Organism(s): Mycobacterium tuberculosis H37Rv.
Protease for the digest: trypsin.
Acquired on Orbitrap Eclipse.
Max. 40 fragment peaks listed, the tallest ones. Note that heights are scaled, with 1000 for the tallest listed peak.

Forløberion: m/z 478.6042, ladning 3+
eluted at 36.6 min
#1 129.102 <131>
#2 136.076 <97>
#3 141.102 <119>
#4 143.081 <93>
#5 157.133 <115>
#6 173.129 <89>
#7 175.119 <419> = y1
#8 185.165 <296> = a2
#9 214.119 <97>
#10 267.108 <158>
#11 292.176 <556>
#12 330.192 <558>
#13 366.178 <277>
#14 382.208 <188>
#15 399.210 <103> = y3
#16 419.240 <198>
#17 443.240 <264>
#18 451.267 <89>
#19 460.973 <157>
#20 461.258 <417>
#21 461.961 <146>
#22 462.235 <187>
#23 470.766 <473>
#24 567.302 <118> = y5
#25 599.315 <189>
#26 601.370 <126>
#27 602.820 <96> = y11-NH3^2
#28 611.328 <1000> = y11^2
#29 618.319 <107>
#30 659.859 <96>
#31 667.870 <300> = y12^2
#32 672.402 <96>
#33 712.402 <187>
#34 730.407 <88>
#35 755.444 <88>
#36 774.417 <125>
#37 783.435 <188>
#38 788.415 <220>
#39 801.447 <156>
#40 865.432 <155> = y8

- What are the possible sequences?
  VLTVRPSNPASHR
Probability: 99%
Apparently also in the isolation window: RAEELLAR [z=2] - 599.315: b5 | 601.370: y5 | 712.402: b6 | 730.407: y6 | 783.435: b7 | 801.447: y7